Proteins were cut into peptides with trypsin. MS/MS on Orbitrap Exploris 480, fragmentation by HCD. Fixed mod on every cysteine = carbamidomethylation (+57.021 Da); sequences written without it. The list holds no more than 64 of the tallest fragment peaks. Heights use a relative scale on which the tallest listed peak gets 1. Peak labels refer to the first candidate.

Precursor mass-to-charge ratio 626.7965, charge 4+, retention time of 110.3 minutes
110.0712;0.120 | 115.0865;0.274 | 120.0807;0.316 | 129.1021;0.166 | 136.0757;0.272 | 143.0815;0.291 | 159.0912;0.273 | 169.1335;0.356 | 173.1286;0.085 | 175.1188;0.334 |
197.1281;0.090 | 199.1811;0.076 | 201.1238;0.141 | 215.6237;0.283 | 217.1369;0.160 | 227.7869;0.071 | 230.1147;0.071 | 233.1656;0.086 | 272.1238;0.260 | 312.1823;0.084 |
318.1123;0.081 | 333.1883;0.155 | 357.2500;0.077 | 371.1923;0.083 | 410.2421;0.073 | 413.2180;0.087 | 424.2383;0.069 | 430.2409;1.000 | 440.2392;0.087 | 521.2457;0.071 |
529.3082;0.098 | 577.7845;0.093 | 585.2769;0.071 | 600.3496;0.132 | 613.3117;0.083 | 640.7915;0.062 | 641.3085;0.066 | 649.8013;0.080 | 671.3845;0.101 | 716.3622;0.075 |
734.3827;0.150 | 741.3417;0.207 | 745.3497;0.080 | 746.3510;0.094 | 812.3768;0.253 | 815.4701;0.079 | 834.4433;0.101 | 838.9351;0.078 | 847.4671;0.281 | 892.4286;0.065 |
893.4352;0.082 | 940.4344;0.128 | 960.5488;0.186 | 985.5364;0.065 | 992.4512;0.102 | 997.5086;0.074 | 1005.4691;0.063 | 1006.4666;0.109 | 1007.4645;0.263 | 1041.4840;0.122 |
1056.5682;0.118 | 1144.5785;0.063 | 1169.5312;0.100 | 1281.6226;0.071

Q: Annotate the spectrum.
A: 110.07 = Imm-H | 115.09 = a2 | 120.08 = Imm-F | 136.08 = Imm-Y | 143.08 = b2 | 159.09 = Imm-W | 169.13 = internal VP-CO | 175.12 = y1 | 197.13 = internal VP | 215.62 = y4++ | 272.12 = b3 | 333.19 = y3 | 371.19 = b4 | 413.22 = y4-NH3 | 430.24 = y4 | 529.31 = y5 | 600.35 = y6 | 671.38 = y7 | 834.44 = y8 | 997.51 = y9 | 1144.58 = y10

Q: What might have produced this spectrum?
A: AAEVWMDEYKHFYYAAVPSAR (confidence 99%)
Likely co-fragmented peptide: IPLDHGTLLIMEGATQADWQHR, 4+, precursor 626.32. Ions: 440.24 = y3 | 734.38 = b7 | 741.34 = y5 | 812.38 = y6 | 847.47 = b8 | 940.43 = y7 | 960.55 = b9 | 1041.48 = y8